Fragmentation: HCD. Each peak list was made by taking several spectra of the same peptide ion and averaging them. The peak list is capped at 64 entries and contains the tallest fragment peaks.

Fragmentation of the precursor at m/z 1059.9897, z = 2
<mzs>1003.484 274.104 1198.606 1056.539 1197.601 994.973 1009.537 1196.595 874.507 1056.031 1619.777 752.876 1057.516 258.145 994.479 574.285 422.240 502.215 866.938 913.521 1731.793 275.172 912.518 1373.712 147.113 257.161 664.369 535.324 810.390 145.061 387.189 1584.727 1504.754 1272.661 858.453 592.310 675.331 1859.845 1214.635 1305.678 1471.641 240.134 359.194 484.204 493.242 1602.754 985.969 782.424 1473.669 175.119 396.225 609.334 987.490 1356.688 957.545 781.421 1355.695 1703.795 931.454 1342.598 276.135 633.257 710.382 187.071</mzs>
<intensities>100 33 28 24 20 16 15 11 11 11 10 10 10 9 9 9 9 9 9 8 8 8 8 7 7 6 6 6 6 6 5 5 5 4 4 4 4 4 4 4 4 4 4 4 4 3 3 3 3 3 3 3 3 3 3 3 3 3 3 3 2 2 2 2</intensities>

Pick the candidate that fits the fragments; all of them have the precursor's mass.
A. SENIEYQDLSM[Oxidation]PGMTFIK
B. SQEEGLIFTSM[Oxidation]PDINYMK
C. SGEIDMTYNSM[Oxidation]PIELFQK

Pick C, SGEIDMTYNSM[Oxidation]PIELFQK.

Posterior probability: 90%
Other contenders: SGEIDM[Oxidation]TYNSMPIELFQK (10%)
Peak assignments (best match):
  147.113 y1
  275.172 y2
  422.240 y3
  535.324 y4
  664.369 y5
  874.507 y7
  145.061 b2
  274.104 b3
  387.189 b4
  502.215 b5
  633.257 b6
  257.161 y2-H2O
  258.145 y2-NH3
  957.545 y8-CH4SO
  484.204 b5-H2O
  359.194 a4